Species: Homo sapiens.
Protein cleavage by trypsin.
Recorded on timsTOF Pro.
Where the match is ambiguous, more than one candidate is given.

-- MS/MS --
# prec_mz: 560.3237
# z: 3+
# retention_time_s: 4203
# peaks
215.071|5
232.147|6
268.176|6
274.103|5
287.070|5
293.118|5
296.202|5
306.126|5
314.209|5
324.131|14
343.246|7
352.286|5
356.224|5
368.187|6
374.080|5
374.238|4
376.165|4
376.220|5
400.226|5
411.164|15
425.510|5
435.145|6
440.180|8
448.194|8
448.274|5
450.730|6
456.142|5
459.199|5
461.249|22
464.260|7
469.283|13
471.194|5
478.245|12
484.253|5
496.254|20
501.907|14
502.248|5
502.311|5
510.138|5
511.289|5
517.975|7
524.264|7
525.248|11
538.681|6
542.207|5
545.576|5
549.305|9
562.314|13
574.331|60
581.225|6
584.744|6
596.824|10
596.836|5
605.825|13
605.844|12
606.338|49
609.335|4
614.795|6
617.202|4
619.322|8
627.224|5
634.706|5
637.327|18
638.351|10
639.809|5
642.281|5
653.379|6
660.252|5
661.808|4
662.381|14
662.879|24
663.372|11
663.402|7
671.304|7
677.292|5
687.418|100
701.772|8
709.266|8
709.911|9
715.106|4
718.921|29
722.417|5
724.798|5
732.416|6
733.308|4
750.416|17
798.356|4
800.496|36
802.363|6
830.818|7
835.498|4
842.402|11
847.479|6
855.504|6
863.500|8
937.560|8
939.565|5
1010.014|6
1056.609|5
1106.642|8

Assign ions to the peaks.
274.103 -> int SAD | 314.209 -> int LLS | 324.131 -> int ADH | 356.224 -> b3 | 411.164 -> int SADH | 461.249 -> y5 | 469.283 -> y9++ | 562.314 -> y11++ | 574.331 -> y6 | 596.824 -> y12-H2O++ | 605.825 -> y12++ | 653.379 -> y13-H2O++ | 662.381 -> y13++ | 687.418 -> y7 | 709.911 -> y14-H2O++ | 718.921 -> y14++ | 800.496 -> y8 | 937.560 -> y9

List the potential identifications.
EILLSADHIIIATGGR [almost certain]